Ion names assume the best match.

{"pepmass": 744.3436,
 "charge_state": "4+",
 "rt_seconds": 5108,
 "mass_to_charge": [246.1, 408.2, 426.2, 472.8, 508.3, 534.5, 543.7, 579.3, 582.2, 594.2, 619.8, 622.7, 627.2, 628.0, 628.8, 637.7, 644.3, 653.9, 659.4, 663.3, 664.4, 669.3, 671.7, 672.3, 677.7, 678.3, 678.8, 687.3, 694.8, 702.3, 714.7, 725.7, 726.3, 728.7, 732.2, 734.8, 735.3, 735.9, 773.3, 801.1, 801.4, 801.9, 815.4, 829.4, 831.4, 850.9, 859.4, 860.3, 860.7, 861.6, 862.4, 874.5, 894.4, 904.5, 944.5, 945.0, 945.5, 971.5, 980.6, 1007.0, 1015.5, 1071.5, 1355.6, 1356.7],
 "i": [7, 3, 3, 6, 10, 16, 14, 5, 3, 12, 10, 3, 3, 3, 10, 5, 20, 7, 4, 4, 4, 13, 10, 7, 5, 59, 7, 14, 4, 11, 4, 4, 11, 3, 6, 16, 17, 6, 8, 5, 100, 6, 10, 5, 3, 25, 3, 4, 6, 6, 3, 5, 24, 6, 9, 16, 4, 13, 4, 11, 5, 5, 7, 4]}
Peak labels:
ion	m/z
y14++ or b15++	801.4
y15++	850.9
y16++	894.4
y17++	945.0
b20+++	734.8
b10++	543.7
b13++ or y12++	687.3
y18-H2O++	971.5
b11++	594.2
b6	702.3
y19-H2O++	1007.0
b9++	508.3
b7	815.4
b8	944.5
y7	773.3
y2	246.1
b8++	472.8
b9	1015.5
y10++	579.3
y18++	980.6
b4-H2O	426.2
b7++	408.2
Possible sequences:
1. ARTDEEIEAATSVPMSELRDPEADDAR, probability 99%
Formula: C120H196N36O50S
Calculated monoisotopic mass: 2973.3622 Da
Backbone bonds with an ion: 10 of 26
Residues the ladder does not order: A1-E6, V13-E17, L18-D20, P21-D25, A26-R27

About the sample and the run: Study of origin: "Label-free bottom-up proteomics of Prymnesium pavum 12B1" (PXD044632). The sample material stems from Prymnesium parvum. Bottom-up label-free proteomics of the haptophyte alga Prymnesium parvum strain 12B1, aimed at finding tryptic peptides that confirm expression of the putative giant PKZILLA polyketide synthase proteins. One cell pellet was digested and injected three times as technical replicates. Sample details: strain: 12B1; material: lyophilized cell pellet; extract: tryptic peptides (urea/SDS lysate). Proteolysis: trypsin. Fragment spectra were generated by CID and measured on Orbitrap Fusion. Fragment masses are of low resolution, good to about 0.5 m/z.